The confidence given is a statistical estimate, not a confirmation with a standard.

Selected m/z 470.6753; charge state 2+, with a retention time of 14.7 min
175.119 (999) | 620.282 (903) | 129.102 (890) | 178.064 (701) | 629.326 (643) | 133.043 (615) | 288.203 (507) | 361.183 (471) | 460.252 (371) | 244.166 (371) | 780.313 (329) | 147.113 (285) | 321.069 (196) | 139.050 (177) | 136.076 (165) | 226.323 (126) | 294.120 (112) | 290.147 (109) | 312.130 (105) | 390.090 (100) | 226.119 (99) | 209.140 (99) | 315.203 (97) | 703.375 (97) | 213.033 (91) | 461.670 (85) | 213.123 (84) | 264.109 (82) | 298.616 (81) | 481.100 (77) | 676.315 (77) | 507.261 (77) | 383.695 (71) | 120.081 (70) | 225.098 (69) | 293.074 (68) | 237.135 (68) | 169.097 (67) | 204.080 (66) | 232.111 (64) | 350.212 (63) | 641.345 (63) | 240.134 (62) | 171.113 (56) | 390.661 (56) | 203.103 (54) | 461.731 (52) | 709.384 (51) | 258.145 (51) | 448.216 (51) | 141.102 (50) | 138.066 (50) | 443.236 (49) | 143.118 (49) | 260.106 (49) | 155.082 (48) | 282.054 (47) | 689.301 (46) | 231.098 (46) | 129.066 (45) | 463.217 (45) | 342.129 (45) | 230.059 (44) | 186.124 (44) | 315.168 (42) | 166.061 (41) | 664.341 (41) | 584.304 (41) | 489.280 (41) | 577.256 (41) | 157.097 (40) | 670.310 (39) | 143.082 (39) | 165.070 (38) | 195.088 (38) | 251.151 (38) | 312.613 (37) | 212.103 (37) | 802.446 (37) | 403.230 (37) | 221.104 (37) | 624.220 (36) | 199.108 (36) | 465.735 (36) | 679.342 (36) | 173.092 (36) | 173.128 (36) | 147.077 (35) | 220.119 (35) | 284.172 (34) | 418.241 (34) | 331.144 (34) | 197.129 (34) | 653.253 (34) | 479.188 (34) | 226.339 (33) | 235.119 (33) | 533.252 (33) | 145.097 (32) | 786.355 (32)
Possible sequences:
1) C[Carbamidomethyl]C[Carbamidomethyl]C[Carbamidomethyl]VADR, firm, 99%
Mods: carbamidomethylation on C1, carbamidomethylation on C2 and carbamidomethylation on C3
Elemental formula: C33H57N13O13S3
Precursor mass error: -0.0 ppm
Explained intensity: 35%
Bond coverage: 6 of 6
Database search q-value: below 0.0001
Protein: Succinate dehydrogenase [ubiquinone] flavoprotein subunit, mitochondrial (Sdha, Q920L2)
Location: 181-187
Fragment assignments:
  133.043 a1
  175.119 y1
  290.147 y2
  293.074 a2
  321.069 b2
  331.144 int C[Carbamidomethyl]VA
  361.183 y3
  390.661 y6²⁺
  460.252 y4
  461.670 prec-H2O²⁺
  481.100 b3
  620.282 y5
  780.313 y6

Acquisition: The sample was taken from Rattus norvegicus. Visual cortex homogenized in 8 M urea, reduced, alkylated, trypsin digested, C18 cleanup; nanoLC on PepMap Neo C18 with Orbitrap Exploris 480, positive mode, DDA (90 min gradient) and DIA (60 min, variable 8 m/z windows). Conditions of this sample: strain: Brown Norway; material: visual cortex. The peptides result from digestion with trypsin. The instrument was Orbitrap Exploris 480.